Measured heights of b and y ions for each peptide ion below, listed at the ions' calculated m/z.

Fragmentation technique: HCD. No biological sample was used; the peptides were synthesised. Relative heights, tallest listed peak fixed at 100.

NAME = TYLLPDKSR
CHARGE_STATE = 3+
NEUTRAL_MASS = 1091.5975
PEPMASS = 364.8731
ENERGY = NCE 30
m/z,Abundance,Annotation
175.12,12,y1
262.15,5,y2
265.12,6,b2
301.67,74,y5++
358.21,13,y6++
390.25,36,y3
414.75,1,y7++
496.28,2,y8++
505.27,23,y4
602.33,100,y5
715.41,12,y6
828.49,2,y7

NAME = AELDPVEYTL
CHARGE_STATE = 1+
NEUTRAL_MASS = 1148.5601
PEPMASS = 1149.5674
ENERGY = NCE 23
m/z,Abundance,Annotation
201.09,2,b2
429.20,7,b4
525.26,2,y4
526.25,5,b5
625.32,32,b6
721.38,66,y6
754.36,64,b7
836.40,12,y7
917.43,100,b8
949.49,6,y8
1018.47,58,b9

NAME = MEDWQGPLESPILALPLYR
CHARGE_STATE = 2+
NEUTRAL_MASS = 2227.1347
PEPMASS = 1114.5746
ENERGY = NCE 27
m/z,Abundance,Annotation
175.12,6,y1
261.09,6,b2
338.18,3,y2
376.12,22,b3
451.27,2,y3
548.32,76,y4
562.20,12,b4
661.40,25,y5
690.26,18,b5
732.44,20,y6
741.44,3,y13++
747.28,15,b6
769.95,7,y14++
833.98,8,y15++
845.52,15,y7
927.02,5,y16++
957.41,5,b8
958.61,2,y8
1055.66,50,y9
1086.46,11,b9
1142.69,57,y10
1173.49,8,b10
1271.74,23,y11
1384.82,4,y12
1481.87,52,y13
1496.71,3,b13
1538.89,100,y14
1567.75,4,b14
1666.95,12,y15
1680.83,6,b15
1968.06,2,y17

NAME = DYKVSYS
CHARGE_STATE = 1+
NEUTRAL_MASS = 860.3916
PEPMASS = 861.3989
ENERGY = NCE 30
m/z,Abundance,Annotation
269.11,7,y2
279.10,8,b2
407.19,33,b3
506.26,100,b4
583.31,9,y5
593.29,33,b5
746.37,6,y6
756.36,23,b6

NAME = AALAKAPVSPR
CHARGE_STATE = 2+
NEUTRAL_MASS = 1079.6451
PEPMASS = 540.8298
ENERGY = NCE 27
m/z,Abundance,Annotation
143.08,6,b2
175.12,2,y1
256.17,52,b3
272.17,4,y2
327.20,38,b4
359.20,4,y3
377.73,17,y7++
413.25,24,y8++
455.30,12,b5
458.27,2,y4
469.79,40,y9++
505.31,15,y10++
526.33,42,b6
555.32,100,y5
626.36,100,y6
722.46,2,b8
754.46,55,y7
809.49,1,b9
825.49,31,y8
906.54,2,b10
938.58,5,y9

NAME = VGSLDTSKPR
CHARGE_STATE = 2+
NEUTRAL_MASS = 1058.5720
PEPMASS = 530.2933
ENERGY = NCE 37
m/z,Abundance,Annotation
157.10,23,b2
175.12,9,y1
244.13,29,b3
272.17,28,y2
294.68,9,y5++
352.19,15,y6++
400.27,11,y3
408.73,15,y7++
443.24,10,b9++
452.25,16,y8++
480.76,28,y9++
487.30,28,y4
588.35,71,y5
703.37,100,y6
816.46,27,y7
903.49,27,y8
960.51,50,y9

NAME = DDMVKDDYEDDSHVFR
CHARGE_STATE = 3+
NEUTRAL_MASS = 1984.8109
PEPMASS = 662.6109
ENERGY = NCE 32
m/z,Abundance,Annotation
175.12,37,y1
231.06,41,b2
279.66,30,y4++
295.14,9,b5++
322.19,44,y2
323.18,43,y5++
362.10,66,b3
380.69,16,y6++
421.26,61,y3
438.20,17,y7++
461.17,10,b4
502.73,7,y8++
558.31,34,y4
584.26,20,y9++
589.27,5,b5
641.77,5,y10++
645.35,51,y5
699.28,33,y11++
704.29,9,b6
760.37,28,y6
763.33,100,y12++
812.87,16,y13++
819.32,18,b7
875.40,46,y7
878.39,7,y14++
982.38,6,b8
1004.44,28,y8
1111.42,6,b9
1167.51,9,y9
1397.56,13,y11

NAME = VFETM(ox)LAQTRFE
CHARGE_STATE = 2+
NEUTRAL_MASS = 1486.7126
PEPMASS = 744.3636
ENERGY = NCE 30
m/z,Abundance,Annotation
148.06,18,y1
247.14,56,b2
295.13,11,y2
376.19,18,b3
451.23,22,y3
477.23,7,b4
506.25,3,y8++
552.28,45,y4
556.77,8,y9++
597.30,3,b10++
624.27,7,b5
680.34,60,y5
694.83,6,y11++
737.35,4,b6
751.37,100,y6
808.39,4,b7
864.46,64,y7
1011.49,27,y8
1112.54,39,y9
1193.60,3,b10
1241.58,33,y10
1388.65,5,y11

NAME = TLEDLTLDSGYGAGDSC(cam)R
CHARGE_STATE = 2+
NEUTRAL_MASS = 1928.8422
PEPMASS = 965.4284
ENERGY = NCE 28
m/z,Abundance,Annotation
175.12,6,y1
215.14,38,b2
335.15,6,y2
344.18,13,b3
422.18,28,y3
459.21,48,b4
537.21,6,y4
572.29,22,b5
594.23,34,y5
665.27,15,y6
673.34,22,b6
722.29,66,y7
736.33,1,y14++
786.42,8,b7
858.36,4,y16++
885.35,26,y8
901.45,9,b8
942.37,53,y9
988.48,5,b9
1029.41,69,y10
1045.50,1,b10
1144.43,100,y11
1208.57,3,b11
1257.52,64,y12
1336.63,1,b13
1358.56,64,y13
1471.65,8,y14
1586.68,10,y15
1715.72,3,y16

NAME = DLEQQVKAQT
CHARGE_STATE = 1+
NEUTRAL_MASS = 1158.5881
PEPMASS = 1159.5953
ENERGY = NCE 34
m/z,Abundance,Annotation
229.12,38,b2
248.12,10,y2
319.16,4,y3
358.16,55,b3
447.26,100,y4
486.22,67,b4
546.32,30,y5
614.28,88,b5
674.38,7,y6
713.35,47,b6
802.44,4,y7
841.44,3,b7
912.48,52,b8
931.48,2,y8
1040.54,20,b9
1044.57,2,y9

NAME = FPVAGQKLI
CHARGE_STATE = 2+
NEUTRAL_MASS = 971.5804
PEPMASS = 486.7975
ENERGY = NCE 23
m/z,Abundance,Annotation
132.10,19,y1
245.13,28,b2
245.19,17,y2
344.20,17,b3
364.74,5,y7++
373.28,4,y3
413.26,100,y8++
415.23,13,b4
421.25,54,b8++
501.34,2,y4
558.36,24,y5
600.31,6,b6
629.40,42,y6
728.47,42,y7
825.52,8,y8
841.49,20,b8

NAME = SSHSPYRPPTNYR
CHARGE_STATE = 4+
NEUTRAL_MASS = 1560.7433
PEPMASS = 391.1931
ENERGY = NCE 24
m/z,Abundance,Annotation
169.59,2,y2++
175.07,7,b2
175.12,17,y1
200.08,7,b4++
226.62,2,y3++
248.61,2,b5++
304.82,23,b8+++
312.13,24,b3
330.14,2,b6++
338.18,45,y2
356.19,7,y8+++
370.85,3,b10+++
374.19,6,y6++
388.54,13,y9+++
399.16,13,b4
408.19,26,b7++
408.86,1,b11+++
417.55,2,y10+++
452.23,95,y3
456.72,100,b8++
463.23,9,y11+++
492.24,62,y12+++
533.78,26,y8++
553.27,11,y4
555.77,17,b10++
582.30,44,y9++
612.79,4,b11++
625.82,31,y10++
650.33,2,y5
747.38,3,y6